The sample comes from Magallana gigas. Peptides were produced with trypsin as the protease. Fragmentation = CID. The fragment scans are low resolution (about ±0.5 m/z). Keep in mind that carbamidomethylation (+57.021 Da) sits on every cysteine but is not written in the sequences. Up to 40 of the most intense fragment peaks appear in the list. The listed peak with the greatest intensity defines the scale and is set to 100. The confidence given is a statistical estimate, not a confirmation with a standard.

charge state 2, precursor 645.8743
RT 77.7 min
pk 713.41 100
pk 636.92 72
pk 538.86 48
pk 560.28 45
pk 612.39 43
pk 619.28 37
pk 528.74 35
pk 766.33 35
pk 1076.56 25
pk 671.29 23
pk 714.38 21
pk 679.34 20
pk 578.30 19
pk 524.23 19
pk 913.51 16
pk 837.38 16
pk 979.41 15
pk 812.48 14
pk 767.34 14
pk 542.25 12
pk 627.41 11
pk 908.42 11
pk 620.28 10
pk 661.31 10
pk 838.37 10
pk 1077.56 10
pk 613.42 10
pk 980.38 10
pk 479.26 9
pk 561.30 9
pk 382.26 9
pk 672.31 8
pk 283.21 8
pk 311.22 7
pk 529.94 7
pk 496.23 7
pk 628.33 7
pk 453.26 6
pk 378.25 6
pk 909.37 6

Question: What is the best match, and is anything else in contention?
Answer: TIYTVTPLVQR
How sure: secure, 99%

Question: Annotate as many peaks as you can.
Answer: 378.25 -> b3; 479.26 -> b4; 538.86 -> y9^2; 560.28 -> b5-H2O; 561.30 -> b5-H2O isotope; 578.30 -> b5; 612.39 -> y5; 613.42 -> y5 isotope; 636.92 -> parent-H2O^2; 661.31 -> b6-H2O; 679.34 -> b6; 713.41 -> y6; 714.38 -> y6 isotope; 812.48 -> y7; 913.51 -> y8; 1076.56 -> y9; 1077.56 -> y9 isotope

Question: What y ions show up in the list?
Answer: y5, y6, y7, y8 and y9.